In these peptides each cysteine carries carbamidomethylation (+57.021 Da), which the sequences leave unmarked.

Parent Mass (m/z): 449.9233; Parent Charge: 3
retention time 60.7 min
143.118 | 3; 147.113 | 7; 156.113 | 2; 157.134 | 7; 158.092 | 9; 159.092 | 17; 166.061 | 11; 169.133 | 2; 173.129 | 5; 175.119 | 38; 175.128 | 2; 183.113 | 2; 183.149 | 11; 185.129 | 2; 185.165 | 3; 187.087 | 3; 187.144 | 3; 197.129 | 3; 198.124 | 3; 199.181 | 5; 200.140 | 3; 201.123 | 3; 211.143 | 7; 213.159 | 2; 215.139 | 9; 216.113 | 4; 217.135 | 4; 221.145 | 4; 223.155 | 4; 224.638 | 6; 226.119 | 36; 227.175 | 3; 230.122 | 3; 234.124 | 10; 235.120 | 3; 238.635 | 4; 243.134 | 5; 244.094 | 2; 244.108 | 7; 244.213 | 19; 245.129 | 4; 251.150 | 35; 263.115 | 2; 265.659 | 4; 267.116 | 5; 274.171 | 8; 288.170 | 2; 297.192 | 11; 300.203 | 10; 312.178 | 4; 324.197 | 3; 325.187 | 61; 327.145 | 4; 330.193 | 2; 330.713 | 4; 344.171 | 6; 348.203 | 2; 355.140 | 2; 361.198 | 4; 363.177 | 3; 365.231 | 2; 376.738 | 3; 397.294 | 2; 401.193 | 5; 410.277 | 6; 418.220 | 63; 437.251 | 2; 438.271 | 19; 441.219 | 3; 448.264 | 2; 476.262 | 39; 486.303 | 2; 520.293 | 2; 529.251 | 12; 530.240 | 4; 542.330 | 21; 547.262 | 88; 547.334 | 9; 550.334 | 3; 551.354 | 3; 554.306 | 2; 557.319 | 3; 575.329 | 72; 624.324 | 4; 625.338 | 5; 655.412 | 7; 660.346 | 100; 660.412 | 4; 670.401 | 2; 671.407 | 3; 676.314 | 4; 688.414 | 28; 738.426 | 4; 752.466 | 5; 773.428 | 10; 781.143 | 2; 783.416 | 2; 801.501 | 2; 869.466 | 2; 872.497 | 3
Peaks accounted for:
* 158.09 = y1-NH3
* 159.09 = immonium W
* 175.12 = y1
* 185.17 = internal VI-CO
* 198.12 = internal PQ-CO
* 199.18 = internal II-CO
* 213.16 = internal VI
* 215.14 = internal IE-CO
* 216.11 = internal GW-CO
* 223.16 = a2
* 226.12 = internal PQ
* 227.18 = internal II
* 230.12 = b4-NH3++
* 235.12 = internal HP
* 238.64 = b4++
* 243.13 = internal IE
* 244.11 = internal GW
* 251.15 = b2
* 288.17 = b5++
* 325.19 = internal PQV
* 330.19 = b3-H2O
* 344.17 = y2-NH3
* 348.20 = b3
* 361.20 = y2
* 363.18 = internal HPQ
* 401.19 = y3-NH3
* 418.22 = y3
* 438.27 = internal PQVI
* 448.26 = a4
* 476.26 = b4
* 529.25 = y4-H2O
* 530.24 = y4-NH3
* 547.26 = y4
* 547.33 = a5
* 551.35 = internal PQVII
* 557.32 = b5-H2O
* 575.33 = b5
* 660.35 = y5
* 670.40 = b6-H2O
* 688.41 = b6
* 773.43 = y6
* 801.50 = b7
* 872.50 = y7
Likeliest peptide: IHPQVIIEGWR
How sure: 0.99
Other candidates: none found
Modified residues: none
Calculated mass: 1346.7459 Da
Precursor error: +1.6 ppm
Share of listed intensity explained: 73%
Bond coverage: 9 of 10
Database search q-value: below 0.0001
Neutral mass: 1346.748 Da

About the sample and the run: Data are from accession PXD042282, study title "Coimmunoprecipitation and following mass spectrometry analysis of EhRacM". In terms of species, the sample is from Entamoeba histolytica HM-1:IMSS. Sample conditions: strain: HM-1:IMSS; material: trophozoites; genotype: empty vector (pEhEx-HA mock); treatment: DSP crosslinking; medium: BIS medium; extract: anti-HA co-immunoprecipitation eluate. Cleavage enzyme: trypsin. Instrument = Orbitrap Fusion Lumos.